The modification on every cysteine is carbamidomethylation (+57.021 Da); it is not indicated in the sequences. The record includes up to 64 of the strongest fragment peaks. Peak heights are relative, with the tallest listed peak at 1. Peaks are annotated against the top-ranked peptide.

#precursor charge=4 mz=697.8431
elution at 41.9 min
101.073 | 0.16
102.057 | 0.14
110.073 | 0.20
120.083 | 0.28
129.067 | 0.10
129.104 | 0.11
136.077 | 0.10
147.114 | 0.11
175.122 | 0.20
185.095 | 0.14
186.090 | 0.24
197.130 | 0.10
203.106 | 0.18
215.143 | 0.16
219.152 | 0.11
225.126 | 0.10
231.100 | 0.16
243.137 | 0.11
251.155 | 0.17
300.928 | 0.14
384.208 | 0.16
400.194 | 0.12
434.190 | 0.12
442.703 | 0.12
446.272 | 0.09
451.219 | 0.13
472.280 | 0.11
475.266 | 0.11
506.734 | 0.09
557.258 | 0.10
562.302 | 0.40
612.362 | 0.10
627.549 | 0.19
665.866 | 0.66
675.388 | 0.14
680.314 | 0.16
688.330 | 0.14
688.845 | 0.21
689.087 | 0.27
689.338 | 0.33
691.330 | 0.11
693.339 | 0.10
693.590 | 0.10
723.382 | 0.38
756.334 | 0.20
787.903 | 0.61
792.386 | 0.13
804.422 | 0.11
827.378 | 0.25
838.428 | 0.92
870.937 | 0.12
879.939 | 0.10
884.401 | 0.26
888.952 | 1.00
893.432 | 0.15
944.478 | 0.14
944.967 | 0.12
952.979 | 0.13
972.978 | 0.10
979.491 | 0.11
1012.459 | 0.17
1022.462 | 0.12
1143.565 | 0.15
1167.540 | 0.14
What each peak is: 175.122 y1; 475.266 y4; 562.302 y5; 675.388 y6; 804.422 y7; 665.866 y11 2+; 723.382 y12 2+; 787.903 y13 2+; 838.428 y14 2+; 888.952 y15 2+; 952.979 y16 2+; 384.208 b3; 756.334 b6; 827.378 b7; 884.401 b8; 442.703 b8 2+; 1012.459 b9; 506.734 b9 2+; 557.258 b10 2+; 879.939 y15-H2O 2+; 972.978 y17-NH3 2+; 434.190 b8-NH3 2+; 219.152 a2; 693.339 parent-H2O 4+; 693.590 parent-NH3 4+; 129.067 AG internal; 185.095 TT-H2O internal; 186.090 NA internal; 203.106 TT internal; 215.143 IE-CO internal; 225.126 IE-H2O internal; 231.100 TE internal; 243.137 IE internal; 101.073 imm(Q); 102.057 imm(E); 110.073 imm(H); 120.083 imm(F)
Top candidate: FVHEENAGQTTEDQRIEEISNSVR
Probability: 99%
Formula: C115H182N36O45 | Monoisotopic mass: 2787.3060 Da | Precursor error: +13.4 ppm | Matched intensity: 69% | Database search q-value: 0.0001 | Stretches of unproven order: F1-H3, E4-N6, Q14-E17, N21-V23

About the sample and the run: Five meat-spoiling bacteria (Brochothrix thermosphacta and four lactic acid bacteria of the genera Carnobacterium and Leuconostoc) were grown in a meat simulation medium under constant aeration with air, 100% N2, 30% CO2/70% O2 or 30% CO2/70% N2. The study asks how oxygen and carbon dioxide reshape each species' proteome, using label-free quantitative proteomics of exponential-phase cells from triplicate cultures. The sample: material: bacterial cells; medium: meat simulation medium; time: exponential growth phase. Digest: trypsin. The instrument was Q Exactive HF-X, and the fragmentation method was HCD.